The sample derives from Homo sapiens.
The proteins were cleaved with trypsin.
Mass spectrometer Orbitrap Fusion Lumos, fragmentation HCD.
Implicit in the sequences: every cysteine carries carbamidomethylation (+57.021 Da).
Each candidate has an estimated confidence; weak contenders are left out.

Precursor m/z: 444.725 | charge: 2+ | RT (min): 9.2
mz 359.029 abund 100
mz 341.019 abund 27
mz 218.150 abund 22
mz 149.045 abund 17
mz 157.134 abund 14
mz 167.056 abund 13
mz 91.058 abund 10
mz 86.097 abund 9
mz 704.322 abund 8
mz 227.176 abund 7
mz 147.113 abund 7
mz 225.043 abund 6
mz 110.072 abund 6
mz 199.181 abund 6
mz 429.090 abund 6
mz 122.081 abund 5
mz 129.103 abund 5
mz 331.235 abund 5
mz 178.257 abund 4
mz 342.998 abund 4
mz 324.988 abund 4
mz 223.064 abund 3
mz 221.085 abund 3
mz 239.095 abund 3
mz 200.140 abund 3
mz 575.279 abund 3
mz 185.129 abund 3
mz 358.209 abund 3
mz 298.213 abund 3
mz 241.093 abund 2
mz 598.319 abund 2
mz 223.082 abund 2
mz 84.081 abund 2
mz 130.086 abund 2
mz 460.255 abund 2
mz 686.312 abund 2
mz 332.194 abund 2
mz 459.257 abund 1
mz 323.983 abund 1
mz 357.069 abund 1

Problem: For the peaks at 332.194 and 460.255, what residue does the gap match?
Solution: Here the gap is 128.061, a match for glutamine (Q) with its residue mass of 128.059.

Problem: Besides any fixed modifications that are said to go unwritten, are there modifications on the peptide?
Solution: Modifications to report: none.

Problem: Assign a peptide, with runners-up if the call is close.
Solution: ALEDQNAK, secure, 99%

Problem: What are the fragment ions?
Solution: 147.11 y1 | 218.15 y2 | 332.19 y3 | 460.26 y4 | 575.28 y5 | 704.32 y6 | 185.13 b2 | 129.10 y1-H2O | 130.09 y1-NH3 | 200.14 y2-H2O | 686.31 y6-H2O | 157.13 a2 | 84.08 K-NH3 immonium | 86.10 L/I immonium

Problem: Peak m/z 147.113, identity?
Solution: m/z 147.113: y1, the last residue (K), charge 1+.

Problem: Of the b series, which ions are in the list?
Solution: b2.